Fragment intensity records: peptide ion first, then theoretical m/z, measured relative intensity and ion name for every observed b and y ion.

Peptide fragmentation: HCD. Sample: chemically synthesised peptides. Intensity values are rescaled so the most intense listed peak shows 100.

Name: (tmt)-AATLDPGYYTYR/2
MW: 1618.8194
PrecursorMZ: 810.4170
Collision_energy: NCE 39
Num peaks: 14
175.119 14 y1
301.207 15 b1
338.182 3 y2
372.244 11 b2
439.230 2 y3
473.292 12 b3
586.376 8 b4
602.293 2 y4
701.403 52 b5
765.357 2 y5
855.477 10 b7
919.431 100 y7
1018.541 4 b8
1147.542 1 y9

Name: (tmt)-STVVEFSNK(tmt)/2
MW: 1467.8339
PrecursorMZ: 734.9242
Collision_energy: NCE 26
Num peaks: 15
317.202 40 b1
376.276 40 y1
418.250 49 b2
490.319 25 y2
517.318 97 b3
577.351 49 y3
616.387 86 b4
724.419 81 y4
745.429 92 b5
853.462 93 y5
892.498 25 b6
952.530 100 y6
1051.599 39 y7
1093.573 24 b8
1152.646 43 y8

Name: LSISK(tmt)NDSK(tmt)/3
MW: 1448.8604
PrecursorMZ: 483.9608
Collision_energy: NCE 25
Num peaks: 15
201.123 22 b2
314.207 5 b3
346.692 2 y4++
376.276 28 y1
379.752 4 b5++
401.239 3 b4
436.774 1 b6++
463.308 34 y2
494.287 8 b7++
525.321 29 y5++
537.803 2 b8++
568.837 100 y6++
578.335 17 y3
668.895 28 y8++
692.378 35 y4

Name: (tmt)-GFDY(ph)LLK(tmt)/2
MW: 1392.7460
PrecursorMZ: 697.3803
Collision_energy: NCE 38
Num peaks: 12
287.192 30 b1
376.276 88 y1
434.260 21 b2
489.360 31 y2
549.287 100 b3
602.444 16 y3
792.317 25 b4
845.474 33 y4
905.401 33 b5
960.500 12 y5
1018.485 26 b6
1107.569 8 y6

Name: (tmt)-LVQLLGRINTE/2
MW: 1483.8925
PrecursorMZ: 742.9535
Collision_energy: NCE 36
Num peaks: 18
148.060 4 y1
249.108 14 y2
343.254 100 b1
363.151 3 y3
442.323 47 b2
505.340 32 b7++
570.381 57 b3
618.903 19 b9++
632.336 5 y5
669.427 15 b10++
683.465 56 b4
689.358 23 y6
796.549 24 b5
802.442 22 y7
853.571 12 b6
915.526 24 y8
1043.584 41 y9
1142.653 66 y10

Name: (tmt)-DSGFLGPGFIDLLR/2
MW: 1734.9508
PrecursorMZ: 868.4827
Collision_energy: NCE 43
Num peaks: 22
175.119 82 y1
288.203 11 y2
345.197 45 b1
401.287 100 y3
432.229 15 b2
489.251 33 b3
516.314 7 y4
629.398 3 y5
636.319 47 b4
749.403 25 b5
776.466 2 y6
806.425 30 b6
833.488 2 y7
930.541 7 y8
960.499 11 b8
987.562 11 y9
1100.646 5 y10
1107.567 4 b9
1247.715 1 y11
1304.736 3 y12
1335.678 4 b11
1391.768 7 y13

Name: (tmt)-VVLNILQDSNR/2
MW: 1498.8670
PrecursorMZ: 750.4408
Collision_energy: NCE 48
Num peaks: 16
175.119 57 y1
289.162 9 y2
329.239 100 b1
376.194 77 y3
428.307 61 b2
491.221 7 y4
541.391 37 b3
619.279 5 y5
655.434 73 b4
732.363 6 y6
768.518 15 b5
845.448 3 y7
881.602 2 b6
959.490 3 y8
1072.575 4 y9
1171.643 4 y10

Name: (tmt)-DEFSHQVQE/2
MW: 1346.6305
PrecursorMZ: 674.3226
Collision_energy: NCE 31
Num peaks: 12
276.119 7 y2
345.197 5 b1
423.203 24 b5++
474.240 6 b2
487.232 100 b6++
536.767 37 b7++
600.796 19 b8++
621.308 11 b3
708.340 30 b4
845.399 36 b5
973.458 25 b6
1072.526 9 b7